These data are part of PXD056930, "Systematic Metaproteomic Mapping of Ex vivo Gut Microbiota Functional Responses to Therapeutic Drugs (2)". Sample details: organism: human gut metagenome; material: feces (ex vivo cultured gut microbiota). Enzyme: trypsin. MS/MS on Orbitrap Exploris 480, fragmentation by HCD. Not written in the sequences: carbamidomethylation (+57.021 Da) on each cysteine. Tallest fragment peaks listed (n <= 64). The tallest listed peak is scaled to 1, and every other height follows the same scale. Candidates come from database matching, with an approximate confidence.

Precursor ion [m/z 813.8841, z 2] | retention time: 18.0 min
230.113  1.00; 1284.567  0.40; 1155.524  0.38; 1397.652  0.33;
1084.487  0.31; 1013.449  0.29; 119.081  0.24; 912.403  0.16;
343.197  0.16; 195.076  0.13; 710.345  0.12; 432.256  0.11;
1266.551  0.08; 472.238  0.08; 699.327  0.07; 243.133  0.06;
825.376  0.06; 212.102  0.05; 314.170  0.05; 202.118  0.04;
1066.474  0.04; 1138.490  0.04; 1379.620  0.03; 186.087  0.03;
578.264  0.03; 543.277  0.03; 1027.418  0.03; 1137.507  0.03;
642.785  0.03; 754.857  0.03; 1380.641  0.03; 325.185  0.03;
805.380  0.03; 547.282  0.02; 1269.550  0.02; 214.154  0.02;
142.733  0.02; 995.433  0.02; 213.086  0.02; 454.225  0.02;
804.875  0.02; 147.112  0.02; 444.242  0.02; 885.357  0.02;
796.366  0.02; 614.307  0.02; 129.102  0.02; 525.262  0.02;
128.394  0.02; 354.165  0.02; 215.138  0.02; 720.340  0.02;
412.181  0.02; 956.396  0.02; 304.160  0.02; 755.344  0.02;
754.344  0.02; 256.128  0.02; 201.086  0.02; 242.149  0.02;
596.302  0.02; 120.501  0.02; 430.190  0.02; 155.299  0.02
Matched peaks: [(230.113, "b2"), (1284.567, "y11"), (1155.524, "y10"), (1397.652, "y12"), (1084.487, "y9"), (1013.449, "y8"), (912.403, "y7"), (343.197, "b3"), (710.345, "y5"), (432.256, "y3"), (1266.551, "y11-18"), (472.238, "b4"), (699.327, "y12^2"), (243.133, "internal IE"), (825.376, "y6"), (212.102, "b2-18"), (314.170, "internal IEA"), (202.118, "a2"), (1066.474, "y9-18"), (1138.490, "y10-17"), (578.264, "y10^2"), (543.277, "b5"), (1137.507, "y10-18"), (642.785, "y11^2"), (325.185, "b3-18"), (805.380, "parent-18^2 M+1"), (547.282, "y4"), (214.154, "internal QI-28"), (995.433, "y8-18"), (213.086, "b2-17"), (454.225, "b4-18"), (804.875, "parent-18^2"), (147.112, "y1"), (444.242, "a4"), (614.307, "b6"), (129.102, "y1-18"), (525.262, "b5-18"), (215.138, "internal IE-28"), (754.344, "y13-18^2"), (201.086, "internal EA"), (242.149, "internal QI"), (596.302, "b6-18")]
Possible identities: {"TQIEAATSDYDREK": "very strong"}
Precursor error: +0.2 ppm; Matched intensity: 85%; Bond coverage: 11 of 13; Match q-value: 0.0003; Precursor neutral mass: 1625.754 Da; Order not fixed by the main ion series: T1-Q2, R12-E13